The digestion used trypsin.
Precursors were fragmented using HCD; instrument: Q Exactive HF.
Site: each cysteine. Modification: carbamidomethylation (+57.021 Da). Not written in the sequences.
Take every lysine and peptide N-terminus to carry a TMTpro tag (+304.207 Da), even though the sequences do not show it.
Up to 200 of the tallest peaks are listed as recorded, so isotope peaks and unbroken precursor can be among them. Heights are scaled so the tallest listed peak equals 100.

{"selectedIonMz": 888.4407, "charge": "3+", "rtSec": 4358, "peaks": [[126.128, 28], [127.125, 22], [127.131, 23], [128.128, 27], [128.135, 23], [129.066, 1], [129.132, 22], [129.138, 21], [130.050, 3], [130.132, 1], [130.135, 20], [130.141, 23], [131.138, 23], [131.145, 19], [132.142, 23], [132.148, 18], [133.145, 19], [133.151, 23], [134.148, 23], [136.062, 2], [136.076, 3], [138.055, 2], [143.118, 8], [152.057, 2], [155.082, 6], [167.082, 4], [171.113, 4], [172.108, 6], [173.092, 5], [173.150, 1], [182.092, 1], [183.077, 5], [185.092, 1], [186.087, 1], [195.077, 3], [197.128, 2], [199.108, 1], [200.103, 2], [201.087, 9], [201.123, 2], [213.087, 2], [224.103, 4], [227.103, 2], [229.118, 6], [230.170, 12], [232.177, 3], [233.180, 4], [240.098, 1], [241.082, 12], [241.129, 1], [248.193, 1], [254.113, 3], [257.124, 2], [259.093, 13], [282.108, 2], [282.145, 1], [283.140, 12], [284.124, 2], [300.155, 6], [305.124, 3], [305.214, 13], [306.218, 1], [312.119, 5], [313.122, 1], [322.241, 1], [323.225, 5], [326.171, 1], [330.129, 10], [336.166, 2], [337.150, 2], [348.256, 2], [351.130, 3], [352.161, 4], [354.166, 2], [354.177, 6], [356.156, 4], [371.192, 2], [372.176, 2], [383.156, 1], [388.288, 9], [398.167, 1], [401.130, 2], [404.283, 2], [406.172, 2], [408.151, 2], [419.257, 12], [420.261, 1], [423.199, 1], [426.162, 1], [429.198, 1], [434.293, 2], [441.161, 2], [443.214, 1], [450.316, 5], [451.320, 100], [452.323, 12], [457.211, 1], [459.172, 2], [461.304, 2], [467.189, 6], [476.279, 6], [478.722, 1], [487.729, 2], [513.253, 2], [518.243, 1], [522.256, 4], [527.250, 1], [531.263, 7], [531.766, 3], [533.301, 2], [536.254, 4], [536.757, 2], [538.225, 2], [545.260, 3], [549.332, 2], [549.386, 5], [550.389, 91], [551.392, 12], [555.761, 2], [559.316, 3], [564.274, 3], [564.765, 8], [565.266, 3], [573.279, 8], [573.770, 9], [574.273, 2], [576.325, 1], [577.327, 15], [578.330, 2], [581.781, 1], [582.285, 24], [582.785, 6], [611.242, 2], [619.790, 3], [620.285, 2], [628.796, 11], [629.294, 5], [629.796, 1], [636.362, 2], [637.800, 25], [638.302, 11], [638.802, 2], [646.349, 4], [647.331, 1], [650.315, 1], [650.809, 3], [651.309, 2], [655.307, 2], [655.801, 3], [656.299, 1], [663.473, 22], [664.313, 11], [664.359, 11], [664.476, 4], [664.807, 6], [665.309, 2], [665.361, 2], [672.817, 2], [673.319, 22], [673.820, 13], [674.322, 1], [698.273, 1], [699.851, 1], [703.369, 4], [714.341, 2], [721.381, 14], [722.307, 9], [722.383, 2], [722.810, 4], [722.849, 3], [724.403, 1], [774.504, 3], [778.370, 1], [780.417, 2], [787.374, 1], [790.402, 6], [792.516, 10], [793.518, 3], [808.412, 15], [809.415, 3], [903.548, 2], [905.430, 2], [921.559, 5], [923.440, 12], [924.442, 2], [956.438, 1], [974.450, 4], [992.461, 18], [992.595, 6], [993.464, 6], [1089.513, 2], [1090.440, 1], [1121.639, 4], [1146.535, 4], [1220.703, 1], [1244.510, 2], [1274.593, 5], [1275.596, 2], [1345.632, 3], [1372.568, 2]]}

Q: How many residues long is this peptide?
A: A total of 20 residues.

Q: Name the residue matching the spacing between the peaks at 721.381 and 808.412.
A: Between the peaks lies a gap of 87.031, matching serine (S), for which the residue mass is 87.032.

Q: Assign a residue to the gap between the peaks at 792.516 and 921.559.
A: A difference of 129.043 is observed; it matches glutamate (E), residue mass 129.043.

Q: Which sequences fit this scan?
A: NGTSGSDS(+79.97)PGQAVEAEEIVK 99%

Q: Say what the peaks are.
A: 126.128 reporter ion, 127.125 reporter ion, 127.131 reporter ion, 128.128 reporter ion, 128.135 reporter ion, 129.132 reporter ion, 129.138 reporter ion, 130.132 reporter ion, 130.135 reporter ion, 130.141 reporter ion, 131.138 reporter ion, 131.145 reporter ion, 132.142 reporter ion, 132.148 reporter ion, 133.145 reporter ion, 133.151 reporter ion, 134.148 reporter ion, 143.118 internal AV-CO, 155.082 internal PG, 171.113 internal AV, 172.108 internal QA-CO, 173.092 internal EA-CO, 183.077 internal EA-H2O, 186.087 internal GQ, 200.103 internal QA, 201.087 internal EA, 201.123 internal VE-CO, 229.118 internal VE, 241.082 internal EE-H2O, 257.124 internal GQA, 259.093 internal EE, 282.145 internal AVE-H2O, 283.140 internal PGQ, 300.155 internal AVE, 305.214 intact tag, 306.218 intact tag isotope, 312.119 internal EAE-H2O, 313.122 internal EAE-H2O isotope, 330.129 internal EAE, 354.166 internal EEI-H2O, 354.177 internal PGQA, 371.192 internal AVEA, 372.176 internal EEI, 419.257 b1, 420.261 b1 isotope, 429.198 internal VEAE, 434.293 y1-NH3, 443.214 internal AEEI, 451.320 y1, 452.323 y1 isotope, 459.172 internal EAEE, 476.279 b2, 549.332 a3, 550.389 y2, 551.392 y2 isotope, 559.316 b3-H2O, 577.327 b3, 578.330 b3 isotope, 582.285 internal PGQAVE, 636.362 a4, 646.349 b4-H2O, 647.331 b4-NH3, 663.473 y3, 664.359 b4, 664.476 y3 isotope, 703.369 b5-H2O, 721.381 b5, 722.383 b5 isotope, 774.504 y4-H2O, 780.417 a6, 790.402 b6-H2O, 792.516 y4, 793.518 y4 isotope, 808.412 b6, 809.415 b6 isotope, 903.548 y5-H2O, 905.430 b7-H2O, 921.559 y5, 923.440 b7, 924.442 b7 isotope, 992.461 b8-H3PO4, 992.595 y6, 993.464 b8-H3PO4 isotope, 1089.513 b9-H3PO4, 1090.440 b8, 1121.639 y7, 1146.535 b10-H3PO4, 1220.703 y8, 1244.510 b10, 1274.593 b11-H3PO4, 1275.596 b11-H3PO4 isotope, 1345.632 b12-H3PO4, 1372.568 b11

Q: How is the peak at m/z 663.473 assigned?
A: It is y3 at m/z 663.473: the last 3 residues (IVK), charge 1+.

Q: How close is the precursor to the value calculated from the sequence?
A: Expected m/z 888.4401; deviation +0.7 ppm.

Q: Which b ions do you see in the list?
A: b1, b2, b3, b4, b5, b6, b7, b8, b10 and b11.